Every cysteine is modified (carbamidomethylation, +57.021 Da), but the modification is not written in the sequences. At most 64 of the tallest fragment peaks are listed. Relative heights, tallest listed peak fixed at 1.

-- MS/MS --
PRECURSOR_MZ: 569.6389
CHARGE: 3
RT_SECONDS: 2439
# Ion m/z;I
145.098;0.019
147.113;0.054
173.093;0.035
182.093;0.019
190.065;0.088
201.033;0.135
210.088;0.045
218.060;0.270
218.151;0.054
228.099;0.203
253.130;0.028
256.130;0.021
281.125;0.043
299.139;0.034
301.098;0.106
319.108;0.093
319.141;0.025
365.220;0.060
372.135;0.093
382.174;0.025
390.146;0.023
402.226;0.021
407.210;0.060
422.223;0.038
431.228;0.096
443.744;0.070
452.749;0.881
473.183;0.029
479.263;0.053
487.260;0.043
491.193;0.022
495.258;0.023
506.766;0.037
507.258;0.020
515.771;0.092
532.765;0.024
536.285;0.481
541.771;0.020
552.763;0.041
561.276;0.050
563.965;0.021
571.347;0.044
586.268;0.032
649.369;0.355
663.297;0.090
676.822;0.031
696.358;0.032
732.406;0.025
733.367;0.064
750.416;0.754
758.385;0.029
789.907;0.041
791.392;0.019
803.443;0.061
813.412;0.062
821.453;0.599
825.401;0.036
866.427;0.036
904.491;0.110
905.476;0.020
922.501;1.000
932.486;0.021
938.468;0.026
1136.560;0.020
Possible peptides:
1. KLITDPTFKPCQMK - 90%
Modified residues: only the fixed ones; Elemental formula: C76H127N19O21S2; Theoretical neutral mass: 1705.8895 Da; Error: +3.1 ppm; Share of listed intensity explained: 6%; Bonds covered: 8 of 13; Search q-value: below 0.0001; Neutral mass: 1705.895 Da
Annotated peaks:
m/z 147.113: y1
m/z 563.965: prec-NH3+++
m/z 571.347: b5
m/z 663.297: y5
m/z 676.822: y11++
m/z 733.367: y12++
m/z 789.907: y13++
m/z 791.392: y6
m/z 938.468: y7
m/z 1136.560: y9
Another precursor seems to contribute: GCTATLGNFAK, charge 2, m/z 570.28; its peaks: b2 218.060, y2 218.151, b3 319.108, y3 365.220, b4 390.146, y4 479.263, b5 491.193, y5 536.285, y6 649.369, y7 750.416, y8 821.453, y9 922.501

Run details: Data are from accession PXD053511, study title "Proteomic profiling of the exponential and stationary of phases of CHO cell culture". Taxon: Cricetulus griseus. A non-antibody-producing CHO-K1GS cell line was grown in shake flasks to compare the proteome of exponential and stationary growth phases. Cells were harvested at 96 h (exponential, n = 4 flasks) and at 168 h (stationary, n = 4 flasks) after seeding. Conditions of this sample: strain: CHO-K1GS (non-antibody producing); material: cell pellet; medium: CD FortiCHO with 4 mM L-glutamine; treatment: cycloheximide before harvest; dose: 100 µg/ml for 5 min; time: 96 h (exponential phase). The proteins had been digested by trypsin. Mass spectrometer Orbitrap Eclipse, fragmentation HCD.